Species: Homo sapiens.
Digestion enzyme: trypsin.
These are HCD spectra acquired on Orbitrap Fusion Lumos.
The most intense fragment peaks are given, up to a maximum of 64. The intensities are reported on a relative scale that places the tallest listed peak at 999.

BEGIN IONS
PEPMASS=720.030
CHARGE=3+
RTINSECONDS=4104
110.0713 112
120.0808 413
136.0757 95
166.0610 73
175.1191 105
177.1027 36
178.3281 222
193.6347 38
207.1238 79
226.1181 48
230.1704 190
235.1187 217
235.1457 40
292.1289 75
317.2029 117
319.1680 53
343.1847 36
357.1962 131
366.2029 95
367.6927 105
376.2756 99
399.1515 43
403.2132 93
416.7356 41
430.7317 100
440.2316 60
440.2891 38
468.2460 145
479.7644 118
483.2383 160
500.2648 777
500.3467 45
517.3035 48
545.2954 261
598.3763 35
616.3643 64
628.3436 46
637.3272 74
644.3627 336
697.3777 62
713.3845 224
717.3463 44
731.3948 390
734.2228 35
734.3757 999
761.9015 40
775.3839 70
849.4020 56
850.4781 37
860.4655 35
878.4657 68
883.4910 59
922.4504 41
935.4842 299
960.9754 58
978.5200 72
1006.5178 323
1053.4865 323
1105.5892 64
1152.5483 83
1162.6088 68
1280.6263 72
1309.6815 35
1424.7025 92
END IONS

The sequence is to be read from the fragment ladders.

Precursor: m/z 720.030; charge: 3+; neutral mass: 2157.068 Da.

The y ladder begins at 19.018 (water plus a proton) and is read from the C-terminus:
y1 175.1191: +156.1013 = R
y3 403.2132: +228.0941 = tentatively D + L/I, or E + V, or M + P, or N + N, order unknown
y4 500.2648: +97.0516 = P
y5 637.3272: +137.0624 = H
y6 734.3757: +97.0485 = P
y7 849.4020: +115.0263 = D
y9 1053.4865: +204.0845 = tentatively F + G, order unknown
y10 1152.5483: +99.0618 = V
y? 1280.6263: +128.0780 = tentatively Q, or A + G, order unknown
Interval from the last y ion to the full peptide (MH+): 877.45 = a gap, not read here

b ladder as read from the N-terminus, with a proton (1.007) as the base:
b1 317.2029: +316.1956 = S with the terminal +229.16
b3 545.2954: +228.0925 = tentatively D + L/I, or E + V, or M + P, or N + N, order unknown
b4 644.3627: +99.0673 = V
b5 731.3948: +87.0321 = S
b6 878.4657: +147.0709 = F
b7 935.4842: +57.0185 = G
b8 1006.5178: +71.0336 = A
b9 1105.5892: +99.0714 = V
b10 1162.6088: +57.0196 = G
b11 1309.6815: +147.0727 = F
b12 1424.7025: +115.0210 = D

Sequence with mass gaps: [TMT6plex]-S(228.0925 Da)VSFGAVGFDPHP(228.0941 Da)R.

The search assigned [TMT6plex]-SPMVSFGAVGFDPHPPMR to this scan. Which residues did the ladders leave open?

- PM: calculated 228.093, observed 228.0925
- PM: calculated 228.093, observed 228.0941
Calculated mass 2157.070 Da; observed 2157.068 Da.

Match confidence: confident, 99%
Matched peaks:
- y6, 734.3757
- y4, 500.2648
- Imm-F, 120.0808
- b5, 731.3948
- b4, 644.3627
- b8, 1006.5178
- y9, 1053.4865
- b7, 935.4842
- b3, 545.2954
- b5-H2O, 713.3845
- int(PH), 235.1187
- intact tag, 230.1704
- y4-NH3, 483.2383
- b1, 317.2029
- Imm-H, 110.0713
- y1, 175.1191
- y6^2, 367.6927
- y3, 403.2132
- b12, 1424.7025
- y10, 1152.5483
- int(PH-CO), 207.1238
- int(SFG), 292.1289
- y5, 637.3272
- y12, 1280.6263
- b6, 878.4657
- b10, 1162.6088
- a4, 616.3643
- b9, 1105.5892
- y7, 849.4020
- y5^2, 319.1680
- a3, 517.3035
- y6-NH3, 717.3463
- b6-H2O, 860.4655
- b11, 1309.6815